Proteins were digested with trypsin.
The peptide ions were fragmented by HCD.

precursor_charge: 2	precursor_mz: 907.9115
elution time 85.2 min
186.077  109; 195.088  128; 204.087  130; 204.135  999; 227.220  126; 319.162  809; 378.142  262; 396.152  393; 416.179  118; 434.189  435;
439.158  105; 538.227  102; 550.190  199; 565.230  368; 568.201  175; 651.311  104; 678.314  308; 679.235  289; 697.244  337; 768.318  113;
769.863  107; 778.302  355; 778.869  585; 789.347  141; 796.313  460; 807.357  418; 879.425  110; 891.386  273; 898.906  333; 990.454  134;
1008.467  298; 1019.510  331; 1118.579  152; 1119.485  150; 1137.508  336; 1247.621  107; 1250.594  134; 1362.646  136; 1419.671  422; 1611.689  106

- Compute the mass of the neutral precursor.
  1813.808 Da, found by subtracting 1.00728 from the m/z and multiplying the difference by 2.

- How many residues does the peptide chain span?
  16 residues.

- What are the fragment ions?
  204.135 y2+
319.162 y3+
778.869 y14++
796.313 b7+
434.189 y4+
1419.671 y13+
807.357 y7+
396.152 b3+
565.230 y5+
778.302 b7-H2O+
697.244 b6+
1137.508 b10+
898.906 precursor-H2O++
1019.510 y9+
678.314 y6+
1008.467 b9+
679.235 b6-H2O+
891.386 b8-H2O+
378.142 b3-H2O+
550.190 b5-H2O+
568.201 b5+
1118.579 y10+
789.347 y7-H2O+
1362.646 y12+
990.454 b9-H2O+
1250.594 b11+
195.088 int(HG)
416.179 y4-H2O+
768.318 a7+
769.863 y14-H2O++
1247.621 y11+
1611.689 b14+
439.158 int(EHGD)

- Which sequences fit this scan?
  EEHGDEVLVELMDN(+0.98)GK 99%

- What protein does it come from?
  Myosin-11a isoform X1 (myh11a, A0A8M9QFE6), residues 51 to 66.